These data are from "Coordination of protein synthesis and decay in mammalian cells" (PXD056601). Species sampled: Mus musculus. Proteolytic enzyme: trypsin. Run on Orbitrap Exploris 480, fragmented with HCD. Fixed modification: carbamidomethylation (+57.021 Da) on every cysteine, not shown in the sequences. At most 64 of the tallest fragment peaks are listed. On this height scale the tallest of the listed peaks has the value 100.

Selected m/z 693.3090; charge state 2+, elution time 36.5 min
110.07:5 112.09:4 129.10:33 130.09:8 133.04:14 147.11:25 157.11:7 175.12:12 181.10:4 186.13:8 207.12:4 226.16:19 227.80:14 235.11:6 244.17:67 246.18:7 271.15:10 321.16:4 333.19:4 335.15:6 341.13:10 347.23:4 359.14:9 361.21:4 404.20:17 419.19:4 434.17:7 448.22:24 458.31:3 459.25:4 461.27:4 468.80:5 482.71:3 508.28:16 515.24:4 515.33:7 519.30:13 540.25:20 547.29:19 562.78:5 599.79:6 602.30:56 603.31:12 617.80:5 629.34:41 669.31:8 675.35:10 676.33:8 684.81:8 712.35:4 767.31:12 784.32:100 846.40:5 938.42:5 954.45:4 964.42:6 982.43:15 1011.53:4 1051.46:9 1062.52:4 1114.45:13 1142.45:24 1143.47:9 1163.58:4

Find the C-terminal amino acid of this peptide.
Residue: lysine (K).

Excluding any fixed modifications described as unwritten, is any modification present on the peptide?
No reportable modification.

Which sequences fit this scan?
RNPGDEDPTCPK (0.99)

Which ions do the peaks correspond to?
112.09	Imm-R-NH3
129.10	y1-H2O+
130.09	y1-NH3+
133.04	Imm-C(cam)
147.11	y1+
226.16	y2-H2O+
244.17	y2+
271.15	b2+
335.15	b6++
404.20	y3+
482.71	b9-H2O++
540.25	b5+
602.30	y5+
784.32	b7+
964.42	b9-H2O+
982.43	b9+
1114.45	a10+
1142.45	b10+

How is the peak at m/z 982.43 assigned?
It is b9+ at m/z 982.43: the first 9 residues (RNPGDEDPT), charge 1+.

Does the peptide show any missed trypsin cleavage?
1 found, after R1.

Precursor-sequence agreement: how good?
Using the theoretical m/z of 693.3093, one obtains an error of -0.5 ppm.